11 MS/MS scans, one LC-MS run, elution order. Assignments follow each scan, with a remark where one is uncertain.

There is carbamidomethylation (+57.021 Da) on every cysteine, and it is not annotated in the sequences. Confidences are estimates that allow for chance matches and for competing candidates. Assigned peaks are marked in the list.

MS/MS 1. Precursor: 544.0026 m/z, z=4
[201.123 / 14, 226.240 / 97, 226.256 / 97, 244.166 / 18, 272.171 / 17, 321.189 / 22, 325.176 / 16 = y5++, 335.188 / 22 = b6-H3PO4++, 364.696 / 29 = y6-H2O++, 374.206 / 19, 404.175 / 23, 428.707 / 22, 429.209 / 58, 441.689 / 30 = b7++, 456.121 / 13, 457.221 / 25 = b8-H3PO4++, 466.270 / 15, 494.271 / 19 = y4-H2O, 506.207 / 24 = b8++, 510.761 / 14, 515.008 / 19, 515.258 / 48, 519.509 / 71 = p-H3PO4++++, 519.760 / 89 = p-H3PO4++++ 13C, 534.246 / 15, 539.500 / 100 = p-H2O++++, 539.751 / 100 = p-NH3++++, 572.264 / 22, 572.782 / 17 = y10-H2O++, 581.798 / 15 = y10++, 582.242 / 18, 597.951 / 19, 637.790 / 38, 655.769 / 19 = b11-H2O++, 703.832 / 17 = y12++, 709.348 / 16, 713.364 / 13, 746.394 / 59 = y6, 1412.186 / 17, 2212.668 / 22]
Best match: TKRDS(ph)VDETSEVPHVEHK (confidence 0.50) or T(ph)KRDSVDETSEVPHVEHK (confidence 0.40)
The peaks do not settle the modification site.

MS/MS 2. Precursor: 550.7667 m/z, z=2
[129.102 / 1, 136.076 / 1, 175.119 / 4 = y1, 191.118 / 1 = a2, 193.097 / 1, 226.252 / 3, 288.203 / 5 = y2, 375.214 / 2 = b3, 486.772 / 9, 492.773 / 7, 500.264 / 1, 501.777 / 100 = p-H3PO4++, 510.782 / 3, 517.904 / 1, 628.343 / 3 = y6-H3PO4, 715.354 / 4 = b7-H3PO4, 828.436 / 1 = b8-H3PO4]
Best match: AFRPSSS(ph)IR (confidence 0.40) or AFRPS(ph)SSIR (confidence 0.30) or AFRPSS(ph)SIR (confidence 0.20)
The peaks do not settle the modification site.

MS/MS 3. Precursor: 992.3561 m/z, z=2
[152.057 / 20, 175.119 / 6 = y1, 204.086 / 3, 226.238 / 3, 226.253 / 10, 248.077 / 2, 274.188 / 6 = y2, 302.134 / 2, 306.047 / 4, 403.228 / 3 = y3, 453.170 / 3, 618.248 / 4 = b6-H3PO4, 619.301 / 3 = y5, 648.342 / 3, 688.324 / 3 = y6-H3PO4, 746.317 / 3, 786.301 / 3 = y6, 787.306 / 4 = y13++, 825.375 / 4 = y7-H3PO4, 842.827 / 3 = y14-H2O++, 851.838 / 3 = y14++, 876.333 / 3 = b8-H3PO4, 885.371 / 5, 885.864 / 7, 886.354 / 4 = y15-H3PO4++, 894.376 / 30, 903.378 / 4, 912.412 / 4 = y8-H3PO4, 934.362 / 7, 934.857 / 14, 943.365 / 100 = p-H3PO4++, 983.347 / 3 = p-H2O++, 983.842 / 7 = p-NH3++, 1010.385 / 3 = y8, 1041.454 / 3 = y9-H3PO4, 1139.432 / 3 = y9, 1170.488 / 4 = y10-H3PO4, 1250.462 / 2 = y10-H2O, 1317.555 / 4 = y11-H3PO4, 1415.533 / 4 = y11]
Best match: NS(ph)ESAFEESHS(ph)SEEVR (confidence 0.85) or NSES(ph)AFEESHS(ph)SEEVR (confidence 0.10) or NS(ph)ESAFEESHSS(ph)EEVR (confidence 0.05)
The peaks do not settle the modification site.

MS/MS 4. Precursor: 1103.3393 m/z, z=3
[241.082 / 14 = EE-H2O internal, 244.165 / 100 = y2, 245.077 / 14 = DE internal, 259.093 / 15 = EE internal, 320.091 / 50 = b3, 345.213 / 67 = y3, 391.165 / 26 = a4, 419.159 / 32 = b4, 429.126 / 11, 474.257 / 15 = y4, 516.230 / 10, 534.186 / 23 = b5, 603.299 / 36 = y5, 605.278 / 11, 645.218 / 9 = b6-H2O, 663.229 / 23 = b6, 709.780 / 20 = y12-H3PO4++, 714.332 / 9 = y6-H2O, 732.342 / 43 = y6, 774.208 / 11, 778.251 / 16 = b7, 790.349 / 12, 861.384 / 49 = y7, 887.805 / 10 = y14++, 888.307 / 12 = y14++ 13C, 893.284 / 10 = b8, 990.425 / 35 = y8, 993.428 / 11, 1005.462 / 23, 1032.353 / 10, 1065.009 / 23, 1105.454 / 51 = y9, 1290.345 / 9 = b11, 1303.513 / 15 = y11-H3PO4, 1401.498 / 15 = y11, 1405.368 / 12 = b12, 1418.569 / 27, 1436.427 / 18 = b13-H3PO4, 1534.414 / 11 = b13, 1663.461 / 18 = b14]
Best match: GM(ox)DVDEDDS(ph)DDDEEEDS(ph)EDEEEEETPK (confidence 0.99)

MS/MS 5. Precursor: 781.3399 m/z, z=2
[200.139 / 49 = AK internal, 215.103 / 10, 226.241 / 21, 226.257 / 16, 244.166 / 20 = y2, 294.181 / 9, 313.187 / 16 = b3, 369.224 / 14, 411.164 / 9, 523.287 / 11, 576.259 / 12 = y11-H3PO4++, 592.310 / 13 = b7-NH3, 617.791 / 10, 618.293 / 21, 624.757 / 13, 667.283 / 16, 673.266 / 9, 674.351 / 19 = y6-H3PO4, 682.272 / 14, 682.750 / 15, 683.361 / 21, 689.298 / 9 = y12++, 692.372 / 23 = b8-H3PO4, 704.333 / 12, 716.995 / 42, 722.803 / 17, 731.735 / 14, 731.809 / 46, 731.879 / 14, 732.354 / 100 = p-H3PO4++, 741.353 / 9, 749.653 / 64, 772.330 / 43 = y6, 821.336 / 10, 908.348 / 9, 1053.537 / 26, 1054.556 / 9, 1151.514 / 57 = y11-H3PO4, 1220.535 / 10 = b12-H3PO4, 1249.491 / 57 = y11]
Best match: (ac)-AAKPGAAT(ph)PT(ph)YSPK (confidence 0.70) or (ac)-AAKPGAAT(ph)PTYS(ph)PK (confidence 0.15) or (ac)-AAKPGAAT(ph)PTY(ph)SPK (confidence 0.05)
The peaks do not settle the modification site.

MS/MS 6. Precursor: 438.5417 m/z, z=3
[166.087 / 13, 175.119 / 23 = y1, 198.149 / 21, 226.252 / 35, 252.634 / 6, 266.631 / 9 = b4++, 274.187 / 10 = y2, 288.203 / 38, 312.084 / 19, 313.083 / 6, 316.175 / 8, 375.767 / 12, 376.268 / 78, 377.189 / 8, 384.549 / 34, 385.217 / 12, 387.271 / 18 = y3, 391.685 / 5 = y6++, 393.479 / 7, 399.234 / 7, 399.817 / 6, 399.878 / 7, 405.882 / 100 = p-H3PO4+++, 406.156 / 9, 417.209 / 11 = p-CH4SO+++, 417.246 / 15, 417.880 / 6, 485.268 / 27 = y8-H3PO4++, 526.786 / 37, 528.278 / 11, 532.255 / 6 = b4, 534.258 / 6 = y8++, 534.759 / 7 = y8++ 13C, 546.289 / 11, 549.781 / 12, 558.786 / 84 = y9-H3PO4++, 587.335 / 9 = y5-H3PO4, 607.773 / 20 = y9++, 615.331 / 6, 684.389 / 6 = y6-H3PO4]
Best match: VM(ox)REPS(ph)MLVR (confidence 0.99)

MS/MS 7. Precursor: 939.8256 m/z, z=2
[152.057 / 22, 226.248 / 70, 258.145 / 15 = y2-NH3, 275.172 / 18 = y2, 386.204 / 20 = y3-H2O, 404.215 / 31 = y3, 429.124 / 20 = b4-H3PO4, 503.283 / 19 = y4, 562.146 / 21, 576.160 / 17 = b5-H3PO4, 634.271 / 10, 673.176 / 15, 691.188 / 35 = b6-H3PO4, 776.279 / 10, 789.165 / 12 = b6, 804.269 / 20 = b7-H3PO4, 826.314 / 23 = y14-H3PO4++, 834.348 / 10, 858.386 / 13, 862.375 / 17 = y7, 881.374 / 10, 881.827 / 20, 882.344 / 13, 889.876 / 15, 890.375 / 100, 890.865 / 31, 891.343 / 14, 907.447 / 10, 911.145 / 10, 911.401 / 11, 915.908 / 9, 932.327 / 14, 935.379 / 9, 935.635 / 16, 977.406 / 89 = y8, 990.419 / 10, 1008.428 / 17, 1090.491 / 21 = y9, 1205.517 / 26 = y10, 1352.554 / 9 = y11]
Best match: (ac)-SDS(ph)DM(ox)DIDDDEVEQK (confidence 0.55) or (ac)-S(ph)DSDM(ox)DIDDDEVEQK (confidence 0.45)
The peaks do not settle the modification site.

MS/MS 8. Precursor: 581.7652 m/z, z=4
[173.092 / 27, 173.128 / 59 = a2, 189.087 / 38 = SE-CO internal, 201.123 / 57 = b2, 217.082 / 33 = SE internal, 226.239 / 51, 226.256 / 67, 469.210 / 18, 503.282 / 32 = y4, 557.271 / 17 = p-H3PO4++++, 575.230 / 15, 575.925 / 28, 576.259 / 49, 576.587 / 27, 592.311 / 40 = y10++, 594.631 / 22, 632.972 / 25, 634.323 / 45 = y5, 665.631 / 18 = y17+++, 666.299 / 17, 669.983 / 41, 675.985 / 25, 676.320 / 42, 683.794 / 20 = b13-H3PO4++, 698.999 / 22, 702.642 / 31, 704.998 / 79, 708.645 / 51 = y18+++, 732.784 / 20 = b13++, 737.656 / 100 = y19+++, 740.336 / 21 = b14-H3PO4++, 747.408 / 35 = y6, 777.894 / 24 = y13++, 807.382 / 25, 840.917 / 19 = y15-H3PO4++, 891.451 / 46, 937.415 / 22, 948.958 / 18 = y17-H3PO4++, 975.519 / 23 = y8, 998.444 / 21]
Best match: LSEDTGS(ph)PHHHADILMVQEK (confidence 0.95)

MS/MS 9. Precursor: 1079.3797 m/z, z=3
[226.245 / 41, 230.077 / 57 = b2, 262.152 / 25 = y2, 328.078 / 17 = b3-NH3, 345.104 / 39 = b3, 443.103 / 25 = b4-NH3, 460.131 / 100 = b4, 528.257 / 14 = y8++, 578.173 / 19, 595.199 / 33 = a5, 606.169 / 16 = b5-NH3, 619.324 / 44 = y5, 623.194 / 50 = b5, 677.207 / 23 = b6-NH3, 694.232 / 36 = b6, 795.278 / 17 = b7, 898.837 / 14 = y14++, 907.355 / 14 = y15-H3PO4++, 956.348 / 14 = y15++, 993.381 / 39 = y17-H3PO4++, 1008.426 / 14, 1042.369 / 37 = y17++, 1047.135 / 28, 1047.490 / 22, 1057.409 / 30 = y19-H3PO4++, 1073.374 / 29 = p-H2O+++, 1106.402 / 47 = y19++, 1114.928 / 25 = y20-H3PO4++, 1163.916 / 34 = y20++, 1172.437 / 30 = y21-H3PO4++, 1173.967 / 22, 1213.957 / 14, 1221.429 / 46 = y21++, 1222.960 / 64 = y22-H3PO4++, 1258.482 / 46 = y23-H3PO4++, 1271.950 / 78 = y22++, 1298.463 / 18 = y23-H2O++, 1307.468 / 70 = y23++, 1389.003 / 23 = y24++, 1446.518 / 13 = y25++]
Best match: DNDDYATDDGAGDDDDS(ph)DNDLRS(ph)PLM(ox)SR (confidence 0.99)

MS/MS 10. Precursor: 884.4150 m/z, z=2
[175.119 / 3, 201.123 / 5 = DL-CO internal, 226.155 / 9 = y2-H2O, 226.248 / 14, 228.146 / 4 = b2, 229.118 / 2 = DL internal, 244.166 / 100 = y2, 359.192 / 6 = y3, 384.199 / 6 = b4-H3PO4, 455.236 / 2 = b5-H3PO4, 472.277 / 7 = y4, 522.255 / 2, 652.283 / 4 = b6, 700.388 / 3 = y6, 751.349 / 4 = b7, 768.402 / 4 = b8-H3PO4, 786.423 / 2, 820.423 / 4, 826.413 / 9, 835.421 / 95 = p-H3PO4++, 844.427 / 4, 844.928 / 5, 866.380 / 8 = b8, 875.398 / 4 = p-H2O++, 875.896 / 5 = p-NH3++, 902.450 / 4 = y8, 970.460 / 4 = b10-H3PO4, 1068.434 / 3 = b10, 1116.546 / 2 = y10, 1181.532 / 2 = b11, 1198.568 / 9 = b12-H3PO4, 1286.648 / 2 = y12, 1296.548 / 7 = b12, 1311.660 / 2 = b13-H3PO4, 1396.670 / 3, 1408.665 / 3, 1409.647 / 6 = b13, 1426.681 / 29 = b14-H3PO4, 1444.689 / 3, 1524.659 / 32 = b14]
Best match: RASS(ph)AVVDSDLDIDPK (confidence 0.70) or RAS(ph)SAVVDSDLDIDPK (confidence 0.30)
The peaks do not settle the modification site.

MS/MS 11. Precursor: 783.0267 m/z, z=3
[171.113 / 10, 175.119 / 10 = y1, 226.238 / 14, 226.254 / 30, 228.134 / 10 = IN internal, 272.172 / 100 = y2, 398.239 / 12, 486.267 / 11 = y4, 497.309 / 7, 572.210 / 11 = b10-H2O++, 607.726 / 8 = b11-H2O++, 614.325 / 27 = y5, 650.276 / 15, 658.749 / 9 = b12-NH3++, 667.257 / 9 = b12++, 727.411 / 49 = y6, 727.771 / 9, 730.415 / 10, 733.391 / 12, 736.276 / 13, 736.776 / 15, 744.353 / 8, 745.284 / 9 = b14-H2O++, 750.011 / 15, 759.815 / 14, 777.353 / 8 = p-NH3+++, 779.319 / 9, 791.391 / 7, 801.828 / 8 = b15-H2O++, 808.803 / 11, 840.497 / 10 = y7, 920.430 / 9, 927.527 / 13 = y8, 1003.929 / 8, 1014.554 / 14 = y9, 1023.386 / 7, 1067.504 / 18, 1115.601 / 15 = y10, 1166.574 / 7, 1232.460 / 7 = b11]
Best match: SDINDHS(ph)PNTATSSIIQVDPR (confidence 0.70) or S(ph)DINDHSPNTATSSIIQVDPR (confidence 0.15)
The peaks do not settle the modification site.
Likely interfering peptide: AVVQVFEGTSGIDNK, 2+, precursor 782.41. Ions: b2 171.113, b4 398.239, b5 497.309, y8 791.391, y9 920.430, y10 1067.504, y11 1166.574

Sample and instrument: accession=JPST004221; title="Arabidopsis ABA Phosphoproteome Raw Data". The analysed material came from Arabidopsis thaliana. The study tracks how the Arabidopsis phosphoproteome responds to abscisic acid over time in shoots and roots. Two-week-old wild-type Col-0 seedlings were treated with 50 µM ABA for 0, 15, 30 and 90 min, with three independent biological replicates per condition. Recorded for this sample: strain: Col-0; genotype: wild type; material: root; treatment: abscisic acid (ABA); dose: 50 µM; time: 0 min; extract: phosphopeptide enrichment (HAMMOC). The proteins were cleaved with trypsin. Acquisition: HCD on Q Exactive.